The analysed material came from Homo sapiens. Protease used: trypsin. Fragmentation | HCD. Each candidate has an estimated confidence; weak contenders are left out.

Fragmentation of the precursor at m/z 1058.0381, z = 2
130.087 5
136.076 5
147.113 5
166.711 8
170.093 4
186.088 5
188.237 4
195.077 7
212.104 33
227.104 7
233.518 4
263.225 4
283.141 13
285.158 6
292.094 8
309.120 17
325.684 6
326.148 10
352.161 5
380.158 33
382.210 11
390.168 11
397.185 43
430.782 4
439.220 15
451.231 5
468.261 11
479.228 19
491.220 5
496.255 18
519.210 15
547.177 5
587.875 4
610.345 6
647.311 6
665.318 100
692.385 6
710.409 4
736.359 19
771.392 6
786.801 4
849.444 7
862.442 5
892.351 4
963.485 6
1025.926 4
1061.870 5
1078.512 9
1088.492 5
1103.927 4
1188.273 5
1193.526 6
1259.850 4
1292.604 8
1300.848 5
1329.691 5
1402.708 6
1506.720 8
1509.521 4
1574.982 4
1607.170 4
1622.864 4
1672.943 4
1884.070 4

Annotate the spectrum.
147.113	y1
439.220	y3
665.318	y5
736.359	y6
849.444	y7
963.485	y8
1078.512	y9
1193.526	y10
1292.604	y11
1506.720	y13
212.104	b2
326.148	b3
397.185	b4
496.255	b5
130.087	y1-NH3
647.311	y5-H2O
195.077	b2-NH3
309.120	b3-NH3
380.158	b4-NH3
479.228	b5-NH3
692.385	b7-H2O
468.261	a5
186.088	int NA
227.104	int PE
283.141	int PNA
285.158	int NAV
382.210	int PNAV
390.168	int PEY
519.210	int PEYQ[Deamidated]
136.076	immonium Y

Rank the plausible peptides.
NPNAVLTLVDDNLAPEYQ[Deamidated]K
Assignment confidence: very high, 99%

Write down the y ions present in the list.
y1, y3, y5, y6, y7, y8, y9, y10, y11 and y13.

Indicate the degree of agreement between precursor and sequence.
Theory gives m/z 1058.0339; the error is then +4.0 ppm.

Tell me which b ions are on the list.
b2, b3, b4 and b5.

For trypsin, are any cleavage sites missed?
It has none.